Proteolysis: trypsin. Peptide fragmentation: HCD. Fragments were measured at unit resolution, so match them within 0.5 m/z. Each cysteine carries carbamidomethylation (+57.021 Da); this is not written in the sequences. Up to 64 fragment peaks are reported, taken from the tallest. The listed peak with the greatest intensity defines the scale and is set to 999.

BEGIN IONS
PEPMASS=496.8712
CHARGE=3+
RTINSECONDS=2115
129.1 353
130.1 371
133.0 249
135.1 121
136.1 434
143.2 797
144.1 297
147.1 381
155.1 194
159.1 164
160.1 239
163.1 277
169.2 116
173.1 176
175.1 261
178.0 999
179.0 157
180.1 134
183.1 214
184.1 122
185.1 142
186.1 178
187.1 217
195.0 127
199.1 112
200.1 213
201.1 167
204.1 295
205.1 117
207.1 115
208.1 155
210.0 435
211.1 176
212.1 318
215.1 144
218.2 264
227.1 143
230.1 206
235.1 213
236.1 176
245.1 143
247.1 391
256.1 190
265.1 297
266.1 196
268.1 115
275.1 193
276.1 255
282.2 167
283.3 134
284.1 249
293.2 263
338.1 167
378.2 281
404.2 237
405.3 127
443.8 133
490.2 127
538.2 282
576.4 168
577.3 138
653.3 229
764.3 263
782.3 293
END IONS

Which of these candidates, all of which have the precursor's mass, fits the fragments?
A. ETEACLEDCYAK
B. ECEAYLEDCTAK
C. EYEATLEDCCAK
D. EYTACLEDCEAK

Result: C, EYEATLEDCCAK. Match counts for b and y ions: 2 for A, 5 for B, 7 for C and 3 for D.

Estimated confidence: very high
Peak identities: {"y1-H2O": 129.1, "y1-NH3": 130.1, "immonium Y": 136.1, "y1": 147.1, "y2-H2O": 200.1, "y2": 218.2, "b4²⁺": 247.1, "b2-H2O": 275.1, "b2": 293.2, "y3": 378.2, "b3-H2O": 404.2, "y4": 538.2, "y5": 653.3, "y6": 782.3}